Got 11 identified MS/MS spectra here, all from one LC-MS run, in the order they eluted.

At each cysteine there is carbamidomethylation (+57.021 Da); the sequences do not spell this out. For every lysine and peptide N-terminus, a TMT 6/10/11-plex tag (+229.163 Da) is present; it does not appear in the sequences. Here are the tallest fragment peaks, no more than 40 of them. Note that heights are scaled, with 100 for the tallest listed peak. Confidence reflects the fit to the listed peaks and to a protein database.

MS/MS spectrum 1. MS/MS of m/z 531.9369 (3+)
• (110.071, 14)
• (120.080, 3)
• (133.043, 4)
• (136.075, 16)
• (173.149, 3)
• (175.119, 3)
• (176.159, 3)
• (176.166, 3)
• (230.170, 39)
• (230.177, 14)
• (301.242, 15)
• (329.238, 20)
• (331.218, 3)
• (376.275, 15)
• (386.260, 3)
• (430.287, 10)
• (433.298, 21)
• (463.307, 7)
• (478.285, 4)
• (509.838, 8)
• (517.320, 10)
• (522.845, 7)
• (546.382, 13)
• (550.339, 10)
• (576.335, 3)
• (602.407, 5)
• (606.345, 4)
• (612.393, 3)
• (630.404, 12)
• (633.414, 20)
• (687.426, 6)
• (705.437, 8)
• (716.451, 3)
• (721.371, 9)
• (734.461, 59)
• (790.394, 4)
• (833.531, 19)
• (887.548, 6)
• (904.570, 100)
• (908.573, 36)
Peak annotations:
120.080 → immonium F
133.043 → immonium C(cam)
136.075 → immonium Y
230.170 → tag ion
331.218 → b(1)
376.275 → y(1)
463.307 → y(2)
478.285 → b(2)
550.339 → y(3)
606.345 → b(3)
721.371 → b(4)
Possible identities:
1. TFQDCYSSK (90%)
Elemental formula: C64[13C]8H110N14[15N]2O22S | Monoisotopic mass: 1592.7910 Da | Error: -1.4 ppm | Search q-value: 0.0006

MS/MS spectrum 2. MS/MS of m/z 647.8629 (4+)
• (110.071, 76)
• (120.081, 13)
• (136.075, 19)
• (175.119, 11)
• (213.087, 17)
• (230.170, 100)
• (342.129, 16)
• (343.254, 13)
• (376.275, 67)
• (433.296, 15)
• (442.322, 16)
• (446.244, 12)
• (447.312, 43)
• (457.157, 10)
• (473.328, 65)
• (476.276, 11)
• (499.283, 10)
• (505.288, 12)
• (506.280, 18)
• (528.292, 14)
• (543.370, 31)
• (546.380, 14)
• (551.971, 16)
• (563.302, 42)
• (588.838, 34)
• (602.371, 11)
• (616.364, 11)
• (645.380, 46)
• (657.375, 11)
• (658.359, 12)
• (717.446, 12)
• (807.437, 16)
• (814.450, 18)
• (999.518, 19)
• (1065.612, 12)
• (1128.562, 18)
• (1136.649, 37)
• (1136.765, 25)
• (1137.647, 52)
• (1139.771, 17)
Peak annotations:
110.071 → immonium H
230.170 → tag ion
376.275 → y(1)
447.312 → y(2)
476.276 → b(8)+++
505.288 → b(9)+++
546.380 → y(3)
588.838 → b(6)++
645.380 → b(7)++
717.446 → y(5)
Possible identities:
1. KEMISELHSSAAEGNVAK (90%)
Elemental formula: C103[13C]12H193N26[15N]3O35S | Monoisotopic mass: 2587.4248 Da | Error: -0.9 ppm | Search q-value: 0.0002 | Organism: Mus musculus

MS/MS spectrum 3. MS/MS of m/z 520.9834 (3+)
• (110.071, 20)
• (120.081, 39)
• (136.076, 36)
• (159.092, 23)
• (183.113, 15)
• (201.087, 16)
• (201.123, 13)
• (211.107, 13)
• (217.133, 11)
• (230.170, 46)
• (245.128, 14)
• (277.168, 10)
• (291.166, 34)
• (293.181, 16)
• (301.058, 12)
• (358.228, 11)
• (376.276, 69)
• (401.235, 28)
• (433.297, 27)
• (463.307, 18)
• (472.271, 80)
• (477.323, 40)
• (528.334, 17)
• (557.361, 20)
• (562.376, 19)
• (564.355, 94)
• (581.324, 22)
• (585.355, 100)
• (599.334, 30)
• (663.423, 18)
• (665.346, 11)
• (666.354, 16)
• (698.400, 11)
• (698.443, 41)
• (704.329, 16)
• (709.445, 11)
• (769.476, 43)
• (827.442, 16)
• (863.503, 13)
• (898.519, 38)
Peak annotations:
201.087 → internal AE
230.170 → tag ion
358.228 → b(1)
376.276 → y(1)
472.271 → b(2)
477.323 → y(2)
557.361 → a(3)
564.355 → y(3)
585.355 → b(3)
663.423 → y(4)
698.443 → b(4)
769.476 → b(5)
863.503 → y(6)
898.519 → b(6)
Possible identities:
1. QNLIAEVSTK (99%)
Elemental formula: C63[13C]8H123N15[15N]2O21 | Monoisotopic mass: 1559.9289 Da | Error: -0.3 ppm | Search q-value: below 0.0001 | Organism: Mus musculus

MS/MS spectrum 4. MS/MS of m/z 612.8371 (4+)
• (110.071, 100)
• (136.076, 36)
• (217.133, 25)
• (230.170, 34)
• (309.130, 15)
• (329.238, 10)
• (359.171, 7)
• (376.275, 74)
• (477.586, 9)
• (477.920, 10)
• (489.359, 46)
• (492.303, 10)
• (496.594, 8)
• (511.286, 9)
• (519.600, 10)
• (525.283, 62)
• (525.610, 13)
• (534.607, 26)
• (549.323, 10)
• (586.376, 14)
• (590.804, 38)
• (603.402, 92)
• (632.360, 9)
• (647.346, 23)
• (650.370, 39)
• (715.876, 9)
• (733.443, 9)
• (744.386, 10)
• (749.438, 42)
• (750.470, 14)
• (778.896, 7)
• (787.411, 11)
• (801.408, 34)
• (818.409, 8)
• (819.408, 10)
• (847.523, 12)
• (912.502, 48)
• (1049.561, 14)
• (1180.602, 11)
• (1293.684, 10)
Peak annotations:
110.071 → immonium H
136.076 → immonium Y
230.170 → tag ion
309.130 → internal HGN
329.238 → b(1)
359.171 → internal NPF
376.275 → y(1)
477.586 → b(10)+++
477.920 → b(10)+++ iso1
489.359 → y(2)
492.303 → b(2)
496.594 → b(11)+++
525.283 → b(7)++
534.607 → b(12)+++
549.323 → b(3)
586.376 → y(3)-NH3
590.804 → b(8)++
603.402 → y(3)
632.360 → b(4)-H2O
647.346 → b(9)++
650.370 → b(4)
715.876 → b(10)++
733.443 → y(4)-NH3
744.386 → b(11)++
749.438 → b(5)
750.470 → y(4)
801.408 → b(12)++
847.523 → y(5)
912.502 → b(6)
1049.561 → b(7)
1180.602 → b(8)
1293.684 → b(9)
Possible identities:
1. VYGTVYHMIHGNPFNLK (99%)
Elemental formula: C109[13C]8H176N26[15N]2O27S | Monoisotopic mass: 2447.3190 Da | Error: +0.1 ppm | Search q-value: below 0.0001 | Organism: Mus musculus

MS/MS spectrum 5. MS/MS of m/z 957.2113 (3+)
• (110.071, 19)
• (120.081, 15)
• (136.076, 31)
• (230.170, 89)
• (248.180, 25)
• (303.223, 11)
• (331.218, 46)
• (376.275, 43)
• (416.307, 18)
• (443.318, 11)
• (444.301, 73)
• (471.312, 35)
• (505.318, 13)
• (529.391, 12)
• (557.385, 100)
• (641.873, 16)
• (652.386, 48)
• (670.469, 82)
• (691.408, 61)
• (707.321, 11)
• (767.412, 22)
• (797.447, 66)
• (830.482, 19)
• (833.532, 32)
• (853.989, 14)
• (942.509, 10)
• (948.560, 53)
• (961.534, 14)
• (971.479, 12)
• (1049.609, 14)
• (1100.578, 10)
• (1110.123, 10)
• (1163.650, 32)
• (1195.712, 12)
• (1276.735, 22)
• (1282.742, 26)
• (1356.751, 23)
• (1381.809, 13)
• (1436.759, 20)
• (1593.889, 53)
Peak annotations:
120.081 → immonium F
136.076 → immonium Y
230.170 → tag ion
303.223 → a(1)
331.218 → b(1)
376.275 → y(1)
416.307 → a(2)
444.301 → b(2)
505.318 → y(2)
529.391 → a(3)
557.385 → b(3)
641.873 → y(7)++
652.386 → y(3)
670.469 → b(4)
691.408 → y(8)++
767.412 → y(4)
797.447 → y(10)++
833.532 → b(5)
853.989 → y(11)++
948.560 → b(6)
961.534 → y(13)++
1049.609 → b(7)
1100.578 → y(15)++
1163.650 → b(8)
1195.712 → y(6)
1276.735 → b(9)
1282.742 → y(7)
1356.751 → b(10)-NH3
1381.809 → y(8)
1593.889 → y(10)
Possible identities:
1. TIILYDTNLPDVSAKDFEK (99%)
Elemental formula: C123[13C]12H216N25[15N]3O39 | Monoisotopic mass: 2868.6093 Da | Error: +1.0 ppm | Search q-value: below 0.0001 | Organism: Mus musculus

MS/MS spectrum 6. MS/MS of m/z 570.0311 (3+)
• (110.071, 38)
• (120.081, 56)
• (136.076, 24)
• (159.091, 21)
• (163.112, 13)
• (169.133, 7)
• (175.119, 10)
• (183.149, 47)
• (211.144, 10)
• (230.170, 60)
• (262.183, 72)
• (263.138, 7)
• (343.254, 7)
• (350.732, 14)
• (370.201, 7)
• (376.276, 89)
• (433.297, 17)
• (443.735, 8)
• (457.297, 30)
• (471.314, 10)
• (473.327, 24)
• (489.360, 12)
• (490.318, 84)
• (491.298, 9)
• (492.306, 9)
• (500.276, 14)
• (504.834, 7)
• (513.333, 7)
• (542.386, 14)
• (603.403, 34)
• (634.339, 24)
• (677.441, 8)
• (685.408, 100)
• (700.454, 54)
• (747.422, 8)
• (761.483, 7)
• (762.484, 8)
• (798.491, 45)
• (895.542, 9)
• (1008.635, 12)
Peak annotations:
183.149 → internal IP-CO
211.144 → internal IP
230.170 → tag ion
343.254 → b(1)
350.732 → y(5)++
376.276 → y(1)
433.297 → y(2)
457.297 → b(2)
490.318 → y(3)
542.386 → a(3)
603.403 → y(4)
685.408 → b(4)
700.454 → y(5)
798.491 → b(5)
895.542 → b(6)
1008.635 → b(7)
Possible identities:
1. INIDIPLPLGGK (99%)
Elemental formula: C74[13C]8H140N16[15N]2O20 | Monoisotopic mass: 1707.0700 Da | Error: +0.8 ppm | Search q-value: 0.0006 | Organism: Mus musculus

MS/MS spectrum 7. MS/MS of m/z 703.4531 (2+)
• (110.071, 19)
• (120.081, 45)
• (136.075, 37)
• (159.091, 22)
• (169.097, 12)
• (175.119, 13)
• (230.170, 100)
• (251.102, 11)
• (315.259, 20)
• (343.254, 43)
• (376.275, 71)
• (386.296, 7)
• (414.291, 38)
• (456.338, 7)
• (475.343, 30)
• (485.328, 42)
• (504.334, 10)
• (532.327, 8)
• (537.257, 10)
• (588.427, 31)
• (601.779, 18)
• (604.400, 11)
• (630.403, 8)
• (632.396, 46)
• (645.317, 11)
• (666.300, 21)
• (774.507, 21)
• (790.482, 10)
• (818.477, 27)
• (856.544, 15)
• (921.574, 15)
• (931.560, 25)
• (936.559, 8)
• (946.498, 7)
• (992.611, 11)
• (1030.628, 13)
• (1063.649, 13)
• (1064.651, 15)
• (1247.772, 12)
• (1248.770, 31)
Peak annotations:
120.081 → immonium F
159.091 → immonium W
230.170 → tag ion
315.259 → a(1)
343.254 → b(1)
376.275 → y(1)
386.296 → a(2)
414.291 → b(2)
475.343 → y(2)
485.328 → b(3)
532.327 → y(7)++
588.427 → y(3)
604.400 → a(4)
632.396 → b(4)
774.507 → y(4)
790.482 → a(5)
818.477 → b(5)
921.574 → y(5)
931.560 → b(6)
992.611 → y(6)
1030.628 → b(7)
1063.649 → y(7)
1064.651 → y(7) iso1
Possible identities:
1. LAAFWLVK (99%)
Elemental formula: C65[13C]8H114N12[15N]2O13 | Monoisotopic mass: 1404.8899 Da | Error: +1.3 ppm | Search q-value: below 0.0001 | Organism: Mus musculus

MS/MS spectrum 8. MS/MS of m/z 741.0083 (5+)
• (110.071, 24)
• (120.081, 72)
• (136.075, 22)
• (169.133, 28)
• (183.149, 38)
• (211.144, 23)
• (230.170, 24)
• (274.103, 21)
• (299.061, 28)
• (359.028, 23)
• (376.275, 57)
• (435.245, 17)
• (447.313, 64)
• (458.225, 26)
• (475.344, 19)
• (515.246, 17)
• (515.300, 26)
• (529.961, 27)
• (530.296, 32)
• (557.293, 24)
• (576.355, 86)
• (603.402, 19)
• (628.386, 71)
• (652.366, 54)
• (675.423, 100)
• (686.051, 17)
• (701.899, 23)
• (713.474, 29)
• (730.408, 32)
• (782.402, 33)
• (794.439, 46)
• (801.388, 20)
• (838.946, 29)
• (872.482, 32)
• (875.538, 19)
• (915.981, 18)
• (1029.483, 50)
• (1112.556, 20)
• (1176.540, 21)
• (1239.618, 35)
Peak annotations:
110.071 → immonium H
120.081 → immonium F
136.075 → immonium Y
230.170 → tag ion
435.245 → b(7)+++
515.246 → y(9)++
529.961 → b(10)+++
530.296 → b(10)+++ iso1
652.366 → b(7)++
686.051 → b(15)+++
701.899 → b(8)++
730.408 → b(9)++
794.439 → b(10)++
801.388 → y(7)
872.482 → b(12)++
1029.483 → y(9)
1239.618 → y(11)
Possible identities:
1. KYAHMVDVGQVGVNVPIPVPLPMFSFTGSR (90%)
Elemental formula: C165[13C]8H272N40[15N]2O43S2 | Monoisotopic mass: 3700.0039 Da | Error: +0.3 ppm | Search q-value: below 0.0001 | Organism: Mus musculus

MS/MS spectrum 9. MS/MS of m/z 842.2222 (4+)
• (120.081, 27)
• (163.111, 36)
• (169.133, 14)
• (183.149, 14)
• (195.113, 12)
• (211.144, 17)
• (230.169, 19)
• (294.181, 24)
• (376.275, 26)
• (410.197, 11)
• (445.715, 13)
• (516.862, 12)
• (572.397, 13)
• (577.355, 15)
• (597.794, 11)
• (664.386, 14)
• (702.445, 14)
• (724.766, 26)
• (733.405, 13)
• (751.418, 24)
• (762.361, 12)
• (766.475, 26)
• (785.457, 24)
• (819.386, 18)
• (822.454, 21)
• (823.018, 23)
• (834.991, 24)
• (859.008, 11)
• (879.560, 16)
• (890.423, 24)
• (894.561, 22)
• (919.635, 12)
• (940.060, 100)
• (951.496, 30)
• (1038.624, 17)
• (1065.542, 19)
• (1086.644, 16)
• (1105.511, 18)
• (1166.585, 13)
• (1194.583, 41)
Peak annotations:
120.081 → immonium F
230.169 → tag ion
376.275 → y(1)
516.862 → y(5)++
702.445 → y(8)++
762.361 → b(5)
766.475 → y(9)++
819.386 → b(6)
823.018 → y(10)++
879.560 → y(11)++
890.423 → b(7)
919.635 → y(4)
1105.511 → b(9)
Possible identities:
1. AMSQDGASQFQEVILQELELSVKK (90%)
Elemental formula: C140[13C]12H252N33[15N]3O46S | Monoisotopic mass: 3364.8521 Da | Error: +2.3 ppm | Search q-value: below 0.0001 | Organism: Mus musculus

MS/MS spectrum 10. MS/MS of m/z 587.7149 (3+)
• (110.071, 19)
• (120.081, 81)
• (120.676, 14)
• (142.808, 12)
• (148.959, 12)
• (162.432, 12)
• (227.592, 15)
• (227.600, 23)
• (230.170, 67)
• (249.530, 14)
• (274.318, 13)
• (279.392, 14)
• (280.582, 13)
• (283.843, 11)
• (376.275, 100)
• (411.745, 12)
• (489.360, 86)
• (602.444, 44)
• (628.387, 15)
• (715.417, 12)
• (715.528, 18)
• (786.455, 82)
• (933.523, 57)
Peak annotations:
120.081 → immonium F
230.170 → tag ion
376.275 → y(1)
489.360 → y(2)
602.444 → y(3)
628.387 → b(4)
715.417 → b(5)
715.528 → y(4)
786.455 → b(6)
933.523 → b(7)
Possible identities:
1. IIGDSAFLLILK (99%)
Elemental formula: C79[13C]8H147N15[15N]2O20 | Monoisotopic mass: 1760.1217 Da | Error: +0.6 ppm | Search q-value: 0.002 | Organism: Mus musculus

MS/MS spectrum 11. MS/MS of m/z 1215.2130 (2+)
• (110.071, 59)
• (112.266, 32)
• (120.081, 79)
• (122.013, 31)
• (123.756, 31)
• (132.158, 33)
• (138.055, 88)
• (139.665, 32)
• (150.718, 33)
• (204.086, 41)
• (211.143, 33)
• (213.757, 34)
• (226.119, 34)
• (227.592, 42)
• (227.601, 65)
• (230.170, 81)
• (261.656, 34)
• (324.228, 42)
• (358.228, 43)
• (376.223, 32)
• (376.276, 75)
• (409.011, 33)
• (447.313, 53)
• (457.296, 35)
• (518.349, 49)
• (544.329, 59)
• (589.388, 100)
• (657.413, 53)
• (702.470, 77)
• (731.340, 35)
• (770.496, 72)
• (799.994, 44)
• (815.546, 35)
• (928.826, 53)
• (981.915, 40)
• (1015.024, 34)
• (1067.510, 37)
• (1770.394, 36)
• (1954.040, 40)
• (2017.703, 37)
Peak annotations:
230.170 → tag ion
358.228 → b(1)
376.276 → y(1)
447.313 → y(2)
457.296 → b(2)
518.349 → y(3)
544.329 → b(3)
589.388 → y(4)
657.413 → b(4)
702.470 → y(5)
770.496 → b(5)
Possible identities:
1. QVSLLGWSDGGITALIAAAK (99%)
Elemental formula: C105[13C]8H187N25[15N]2O31 | Monoisotopic mass: 2428.4095 Da | Error: +0.8 ppm | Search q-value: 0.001 | Organism: Mus musculus

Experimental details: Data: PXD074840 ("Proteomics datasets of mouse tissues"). Organism: Mus musculus. Sample conditions: strain: C57BL/6N; sex: male and female mixed in TMT set. Proteolytic enzyme: trypsin. Peptides were fragmented with HCD and the spectra were recorded on Orbitrap Exploris 240.